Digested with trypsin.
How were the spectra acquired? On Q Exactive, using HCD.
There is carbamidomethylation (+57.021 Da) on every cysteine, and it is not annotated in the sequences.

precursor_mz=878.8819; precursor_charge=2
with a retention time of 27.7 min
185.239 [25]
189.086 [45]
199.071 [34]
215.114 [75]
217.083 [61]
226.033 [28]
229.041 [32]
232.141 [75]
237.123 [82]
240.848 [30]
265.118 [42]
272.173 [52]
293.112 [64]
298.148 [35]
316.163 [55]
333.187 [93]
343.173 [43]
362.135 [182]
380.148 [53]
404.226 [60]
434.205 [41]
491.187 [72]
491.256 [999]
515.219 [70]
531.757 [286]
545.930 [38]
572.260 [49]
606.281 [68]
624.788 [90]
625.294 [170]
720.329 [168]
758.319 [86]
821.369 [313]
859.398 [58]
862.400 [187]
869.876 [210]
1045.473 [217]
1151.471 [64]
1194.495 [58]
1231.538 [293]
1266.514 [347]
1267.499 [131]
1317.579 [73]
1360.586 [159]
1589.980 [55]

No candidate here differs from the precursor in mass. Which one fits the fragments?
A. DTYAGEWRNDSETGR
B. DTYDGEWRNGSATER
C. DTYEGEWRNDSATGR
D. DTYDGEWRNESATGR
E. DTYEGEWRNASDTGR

C, DTYEGEWRNDSATGR. b and y ions matched in the spectrum: 6 for A, 4 for B, 13 for C, 8 for D and 10 for E.

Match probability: 99%
Marked peaks: y5 = 491.256, b10 = 1266.514, y14++ = 821.369, y11-NH3 = 1231.538, y9++ = 531.757, y9-NH3 = 1045.473, prec-H2O++ = 869.876, b3-H2O = 362.135, y7 = 720.329, y12-NH3 = 1360.586, y3 = 333.187, y11++ = 624.788, int(TY-CO) = 237.123, y2 = 232.141, y2-NH3 = 215.114, b4-H2O = 491.187, y6 = 606.281, b9 = 1151.471, int(YE) = 293.112, b2 = 217.083, y4 = 404.226, y8-NH3 = 859.398, y3-NH3 = 316.163, b3 = 380.148, int(WRND) = 572.260, a2 = 189.086, int(TY) = 265.118, b2-H2O = 199.071